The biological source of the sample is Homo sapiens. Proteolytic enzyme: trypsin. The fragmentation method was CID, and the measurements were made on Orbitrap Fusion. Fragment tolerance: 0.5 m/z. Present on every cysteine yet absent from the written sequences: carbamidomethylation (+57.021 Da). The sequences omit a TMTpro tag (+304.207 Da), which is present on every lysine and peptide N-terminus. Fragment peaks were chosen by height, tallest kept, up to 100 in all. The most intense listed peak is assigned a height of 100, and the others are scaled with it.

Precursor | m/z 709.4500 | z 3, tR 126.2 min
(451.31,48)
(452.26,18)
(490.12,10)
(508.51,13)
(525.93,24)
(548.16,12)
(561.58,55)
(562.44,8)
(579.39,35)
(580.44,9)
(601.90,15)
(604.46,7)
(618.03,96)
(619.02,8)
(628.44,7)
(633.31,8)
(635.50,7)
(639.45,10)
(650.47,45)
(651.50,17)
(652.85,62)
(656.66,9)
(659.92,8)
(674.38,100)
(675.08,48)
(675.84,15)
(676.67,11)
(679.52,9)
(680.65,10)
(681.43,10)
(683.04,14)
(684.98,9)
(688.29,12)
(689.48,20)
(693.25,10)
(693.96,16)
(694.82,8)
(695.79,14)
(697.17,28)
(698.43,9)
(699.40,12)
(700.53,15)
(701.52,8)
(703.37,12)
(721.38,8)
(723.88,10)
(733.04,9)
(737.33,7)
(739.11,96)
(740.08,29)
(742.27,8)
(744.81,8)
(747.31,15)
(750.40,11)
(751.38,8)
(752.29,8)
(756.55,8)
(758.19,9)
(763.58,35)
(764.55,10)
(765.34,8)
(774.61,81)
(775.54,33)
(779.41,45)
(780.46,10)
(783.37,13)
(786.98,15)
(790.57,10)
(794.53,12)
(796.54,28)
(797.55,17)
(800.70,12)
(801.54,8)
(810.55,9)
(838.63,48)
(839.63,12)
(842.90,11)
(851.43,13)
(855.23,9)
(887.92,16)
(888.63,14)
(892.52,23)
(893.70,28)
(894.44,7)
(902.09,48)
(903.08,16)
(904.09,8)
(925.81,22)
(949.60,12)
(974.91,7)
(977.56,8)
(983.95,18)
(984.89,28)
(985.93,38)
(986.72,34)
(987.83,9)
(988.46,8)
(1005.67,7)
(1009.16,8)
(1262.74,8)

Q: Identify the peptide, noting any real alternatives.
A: KELAALLEAQK
Assignment confidence: 99%

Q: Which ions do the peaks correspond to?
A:
- 674.38: b7++
- 618.03: b6++
- 739.11: b8++
- 774.61: b9++
- 561.58: b5++
- 838.63: b10++ or a2+
- 451.31: y1+
- 650.47: y3+
- 779.41: y4+
- 579.39: y2+
- 525.93: b4++
- 892.52: y5+
- 452.26: y1+ M+1
- 651.50: y3+ M+1
- 780.46: y4+ M+1
- 580.44: y2+ M+1
- 633.31: y3-NH3+
- 1005.67: y6+